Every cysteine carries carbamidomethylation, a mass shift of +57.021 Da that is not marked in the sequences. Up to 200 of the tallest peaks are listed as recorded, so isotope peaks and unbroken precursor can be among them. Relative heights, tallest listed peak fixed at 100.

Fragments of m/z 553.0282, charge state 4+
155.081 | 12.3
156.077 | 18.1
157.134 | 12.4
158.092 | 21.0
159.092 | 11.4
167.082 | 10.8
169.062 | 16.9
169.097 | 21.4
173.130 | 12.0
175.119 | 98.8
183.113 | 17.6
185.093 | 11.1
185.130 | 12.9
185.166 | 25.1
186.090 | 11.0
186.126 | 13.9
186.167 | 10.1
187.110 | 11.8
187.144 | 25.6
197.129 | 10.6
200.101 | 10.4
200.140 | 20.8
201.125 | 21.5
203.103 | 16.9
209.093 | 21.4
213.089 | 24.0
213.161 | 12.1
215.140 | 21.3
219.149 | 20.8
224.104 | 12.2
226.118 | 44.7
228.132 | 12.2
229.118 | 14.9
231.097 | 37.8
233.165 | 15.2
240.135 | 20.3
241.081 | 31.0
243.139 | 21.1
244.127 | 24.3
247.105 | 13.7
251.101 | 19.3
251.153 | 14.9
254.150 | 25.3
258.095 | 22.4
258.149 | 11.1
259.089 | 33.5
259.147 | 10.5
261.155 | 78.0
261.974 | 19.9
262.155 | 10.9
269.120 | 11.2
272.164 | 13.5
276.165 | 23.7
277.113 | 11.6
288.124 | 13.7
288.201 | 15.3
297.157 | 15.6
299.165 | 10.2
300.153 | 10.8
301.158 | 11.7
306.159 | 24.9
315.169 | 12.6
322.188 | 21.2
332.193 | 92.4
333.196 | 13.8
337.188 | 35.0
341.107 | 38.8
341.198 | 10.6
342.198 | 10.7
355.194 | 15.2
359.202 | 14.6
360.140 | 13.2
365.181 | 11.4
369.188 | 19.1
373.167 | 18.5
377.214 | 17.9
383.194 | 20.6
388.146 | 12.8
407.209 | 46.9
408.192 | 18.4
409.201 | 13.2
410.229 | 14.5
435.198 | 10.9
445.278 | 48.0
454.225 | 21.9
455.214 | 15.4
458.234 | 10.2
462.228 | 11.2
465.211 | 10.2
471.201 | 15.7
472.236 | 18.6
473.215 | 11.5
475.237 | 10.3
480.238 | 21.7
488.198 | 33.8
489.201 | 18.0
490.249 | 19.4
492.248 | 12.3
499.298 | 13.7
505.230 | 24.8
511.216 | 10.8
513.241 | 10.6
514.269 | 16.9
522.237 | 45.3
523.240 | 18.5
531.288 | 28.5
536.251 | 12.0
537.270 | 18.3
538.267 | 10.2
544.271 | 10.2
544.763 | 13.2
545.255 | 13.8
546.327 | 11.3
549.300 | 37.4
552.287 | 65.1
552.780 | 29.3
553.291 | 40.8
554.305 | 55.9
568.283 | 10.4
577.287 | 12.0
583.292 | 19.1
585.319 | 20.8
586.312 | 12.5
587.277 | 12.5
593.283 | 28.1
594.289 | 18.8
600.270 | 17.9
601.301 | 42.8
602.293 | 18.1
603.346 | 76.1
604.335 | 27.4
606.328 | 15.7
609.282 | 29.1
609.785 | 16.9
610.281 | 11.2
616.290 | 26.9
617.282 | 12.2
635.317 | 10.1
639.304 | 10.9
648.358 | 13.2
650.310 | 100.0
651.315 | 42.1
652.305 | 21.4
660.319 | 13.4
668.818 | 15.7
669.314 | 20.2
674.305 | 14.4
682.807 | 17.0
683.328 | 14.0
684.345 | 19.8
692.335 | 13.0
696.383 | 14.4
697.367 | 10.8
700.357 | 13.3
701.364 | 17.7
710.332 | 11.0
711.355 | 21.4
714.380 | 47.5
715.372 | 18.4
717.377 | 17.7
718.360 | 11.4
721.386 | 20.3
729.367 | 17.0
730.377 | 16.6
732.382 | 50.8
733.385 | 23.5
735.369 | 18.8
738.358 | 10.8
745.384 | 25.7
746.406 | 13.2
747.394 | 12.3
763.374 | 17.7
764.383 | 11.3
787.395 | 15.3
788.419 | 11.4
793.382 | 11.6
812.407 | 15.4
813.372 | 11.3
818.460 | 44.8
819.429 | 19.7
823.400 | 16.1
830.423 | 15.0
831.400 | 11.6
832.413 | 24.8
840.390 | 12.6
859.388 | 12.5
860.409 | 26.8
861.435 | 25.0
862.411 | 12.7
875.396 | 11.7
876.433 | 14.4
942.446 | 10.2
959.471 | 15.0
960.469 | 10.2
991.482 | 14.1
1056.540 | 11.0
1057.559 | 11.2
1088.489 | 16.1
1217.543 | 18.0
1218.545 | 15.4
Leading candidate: KEDDKLTEEEFIEGTLANK - 99%
Mods: none; Theoretical neutral mass: 2208.0798 Da; Mass error: +1.8 ppm; Share of listed intensity explained: 29%; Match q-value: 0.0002; Protein's organism: Mus musculus
Fragment matches: 261.155 [y2 +NK]; 332.193 [y3 +A]; 445.278 [y4 +L]; 546.327 [y5 +T]; 603.346 [y6 +G]; 732.382 [y7 +E]; 861.435 [y15²⁺]; 258.149 [b2 +KE]; 373.167 [b3 +D]; 488.198 [b4 +D]; 616.290 [b5 +K]; 729.367 [b6 +L]; 830.423 [b7 +T]; 959.471 [b8 +E]; 480.238 [b8²⁺]; 1088.489 [b9 +E]; 544.763 [b9²⁺]; 1217.543 [b10 +E]; 609.282 [b10²⁺]; 682.807 [b11²⁺ +F]; 536.251 [b13³⁺ +IE]; 650.310 [b17³⁺]; 244.127 [y2-NH3]; 315.169 [y3-NH3]; 586.312 [y6-NH3]; 714.380 [y7-H2O]; 715.372 [y7-NH3]; 240.135 [b2-H2O]; 711.355 [b6-H2O]; 812.407 [b7-H2O]; 407.209 [b7-NH3²⁺]; 942.446 [b8-NH3]; 600.270 [b10-H2O²⁺]; 674.305 [b11-NH3²⁺]; 823.400 [b14-H2O²⁺]; 300.153 [int(IEG)]; 360.140 [int(TEE)]; 472.236 [int(DDKL)]; 333.196 [y3 M+1]; 489.201 [b4 M+1]; 609.785 [b10²⁺ M+1]; 610.281 [b10²⁺ M+2]; 733.385 [y7 M+1]; 960.469 [b8 M+1]; 1218.545 [b10 M+1]

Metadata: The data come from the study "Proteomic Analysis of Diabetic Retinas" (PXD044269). Taxon: Mus musculus. Experimental condition: strain: C57BL/6J; material: retina; extract: global proteome (no glycan enrichment). The digesting enzyme was trypsin. Recorded with HCD fragmentation (instrument: LTQ Orbitrap Velos).